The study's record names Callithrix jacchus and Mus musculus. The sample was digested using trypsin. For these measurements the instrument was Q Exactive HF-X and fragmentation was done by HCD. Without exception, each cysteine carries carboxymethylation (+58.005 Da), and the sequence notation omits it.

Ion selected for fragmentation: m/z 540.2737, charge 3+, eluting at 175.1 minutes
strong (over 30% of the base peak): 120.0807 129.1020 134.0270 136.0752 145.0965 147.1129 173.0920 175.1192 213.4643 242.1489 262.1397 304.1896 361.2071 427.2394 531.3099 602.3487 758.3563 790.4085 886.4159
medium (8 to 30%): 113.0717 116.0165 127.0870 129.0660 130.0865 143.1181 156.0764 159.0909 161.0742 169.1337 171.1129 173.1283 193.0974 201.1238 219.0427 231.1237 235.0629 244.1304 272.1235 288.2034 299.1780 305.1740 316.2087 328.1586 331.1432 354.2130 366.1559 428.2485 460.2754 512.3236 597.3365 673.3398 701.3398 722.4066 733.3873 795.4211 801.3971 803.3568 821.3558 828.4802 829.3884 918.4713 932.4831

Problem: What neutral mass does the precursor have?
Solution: By the relation M = (m/z − 1.00728) × 3, M is 1617.799 Da.

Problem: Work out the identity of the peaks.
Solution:
  147.11 y1 +K
  262.14 y2 +D
  361.21 y3 +V
  460.28 y4 +V
  531.31 y5 +A
  602.35 y6 +A
  733.39 y7 +M
  790.41 y8 +G
  918.47 y10 +GA
  299.18 b3 +RAA
  427.24 b4 +Q
  701.34 b6 +LC
  758.36 b7 +G
  829.39 b8 +A
  886.42 b9 +G
  129.10 y1-H2O
  130.09 y1-NH3
  244.13 y2-H2O
  673.34 a6
  801.40 a8
  242.15 internal AAV
  331.14 internal AGMA

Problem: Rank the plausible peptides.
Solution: RAAQLCGAGMAAVVDK [confident, 99%]